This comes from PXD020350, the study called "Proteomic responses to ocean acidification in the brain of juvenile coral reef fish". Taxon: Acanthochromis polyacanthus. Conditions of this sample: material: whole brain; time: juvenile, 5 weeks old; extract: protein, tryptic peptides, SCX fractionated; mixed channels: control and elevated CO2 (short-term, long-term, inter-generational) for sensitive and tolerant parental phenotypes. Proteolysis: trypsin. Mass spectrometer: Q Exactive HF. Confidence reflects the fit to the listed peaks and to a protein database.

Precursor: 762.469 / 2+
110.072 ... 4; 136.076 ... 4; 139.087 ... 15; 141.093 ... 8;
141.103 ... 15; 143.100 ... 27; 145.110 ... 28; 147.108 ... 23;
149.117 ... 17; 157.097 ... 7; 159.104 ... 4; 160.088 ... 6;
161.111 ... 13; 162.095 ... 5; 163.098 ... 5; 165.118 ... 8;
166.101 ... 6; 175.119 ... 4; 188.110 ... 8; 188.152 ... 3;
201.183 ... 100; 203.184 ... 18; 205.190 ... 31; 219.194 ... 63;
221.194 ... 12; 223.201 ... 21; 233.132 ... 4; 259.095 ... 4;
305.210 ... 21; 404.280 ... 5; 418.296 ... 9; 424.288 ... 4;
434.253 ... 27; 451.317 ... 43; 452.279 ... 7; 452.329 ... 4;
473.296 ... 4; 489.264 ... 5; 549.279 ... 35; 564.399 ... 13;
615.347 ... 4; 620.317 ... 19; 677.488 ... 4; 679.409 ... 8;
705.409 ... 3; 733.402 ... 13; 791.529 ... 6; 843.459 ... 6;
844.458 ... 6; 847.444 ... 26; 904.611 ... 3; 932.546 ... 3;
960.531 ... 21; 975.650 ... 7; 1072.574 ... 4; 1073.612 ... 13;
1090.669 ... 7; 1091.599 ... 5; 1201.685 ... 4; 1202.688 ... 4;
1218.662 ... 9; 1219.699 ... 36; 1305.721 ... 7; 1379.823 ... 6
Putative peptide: [iTRAQ8plex]-EDALNLLK[iTRAQ8plex]
Reliability: 99%
Modifications: an iTRAQ 8-plex tag on the N-terminus and an iTRAQ 8-plex tag on K8; Chemical formula: C54[13C]14H118N16[15N]2O20; Monoisotopic mass: 1522.9180 Da; Cleavages seen: 7 of 7; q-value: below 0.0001; Protein: Dihydrolipoamide acetyltransferase component of pyruvate dehydrogenase complex (A0A3Q1GUR3); Position in protein: 210-217; Species: Acanthochromis polyacanthus; Precursor neutral mass: 1522.923 Da; Order taken from the database: none
Fragment assignments: 451.317: y1, 564.399: y2, 677.488: y3, 791.529: y4, 904.611: y5, 975.650: y6, 1090.669: y7, 434.253: b1, 549.279: b2, 620.317: b3, 733.402: b4, 847.444: b5, 960.531: b6, 1073.612: b7, 705.409: a4, 305.210: cleaved tag